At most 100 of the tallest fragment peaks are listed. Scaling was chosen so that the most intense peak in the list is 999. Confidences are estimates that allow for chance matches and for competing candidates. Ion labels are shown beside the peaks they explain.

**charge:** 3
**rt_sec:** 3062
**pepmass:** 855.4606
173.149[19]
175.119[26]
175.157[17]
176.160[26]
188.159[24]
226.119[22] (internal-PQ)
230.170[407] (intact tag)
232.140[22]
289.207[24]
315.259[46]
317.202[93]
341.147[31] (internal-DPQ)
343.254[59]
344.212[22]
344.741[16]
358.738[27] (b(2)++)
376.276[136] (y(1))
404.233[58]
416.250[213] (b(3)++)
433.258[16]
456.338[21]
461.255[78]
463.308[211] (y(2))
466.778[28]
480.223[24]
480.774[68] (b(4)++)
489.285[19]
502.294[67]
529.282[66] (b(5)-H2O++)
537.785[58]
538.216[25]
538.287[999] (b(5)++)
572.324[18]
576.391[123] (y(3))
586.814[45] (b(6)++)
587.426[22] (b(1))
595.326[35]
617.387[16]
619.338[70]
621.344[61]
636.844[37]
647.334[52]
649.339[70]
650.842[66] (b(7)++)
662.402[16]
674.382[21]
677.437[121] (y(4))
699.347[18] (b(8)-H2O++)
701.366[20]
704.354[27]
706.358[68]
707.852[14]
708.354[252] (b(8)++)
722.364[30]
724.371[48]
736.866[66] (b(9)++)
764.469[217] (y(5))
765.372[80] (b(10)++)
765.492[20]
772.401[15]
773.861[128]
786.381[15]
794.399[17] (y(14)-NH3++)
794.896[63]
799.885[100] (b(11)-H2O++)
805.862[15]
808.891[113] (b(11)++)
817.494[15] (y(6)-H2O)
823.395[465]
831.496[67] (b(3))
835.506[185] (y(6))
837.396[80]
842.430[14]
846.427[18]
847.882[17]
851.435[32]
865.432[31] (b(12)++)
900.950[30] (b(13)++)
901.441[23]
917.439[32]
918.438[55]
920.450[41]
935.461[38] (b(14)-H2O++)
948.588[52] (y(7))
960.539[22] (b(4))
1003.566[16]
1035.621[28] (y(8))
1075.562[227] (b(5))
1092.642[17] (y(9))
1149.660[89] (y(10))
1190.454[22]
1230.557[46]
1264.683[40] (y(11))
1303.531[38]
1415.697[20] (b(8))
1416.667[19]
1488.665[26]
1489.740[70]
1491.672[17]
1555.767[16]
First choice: (tmt)-K(tmt)EDEDPQDGGSLASTLSK(tmt) (secure)
PTMs: a TMT 6/10/11-plex tag on the N-terminus, a TMT 6/10/11-plex tag on K1 and a TMT 6/10/11-plex tag on K18
Monoisotopic mass: 2563.3586 Da
Error: +0.5 ppm
Share of listed intensity explained: 61%
Neutral mass: 2563.360 Da
Residues whose order the peaks leave open: none

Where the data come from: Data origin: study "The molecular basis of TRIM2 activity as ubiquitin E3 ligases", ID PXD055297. Species listed for the study: Homo sapiens and Mus musculus. The protein sample was treated with trypsin for digestion. For these spectra the fragmentation method was HCD.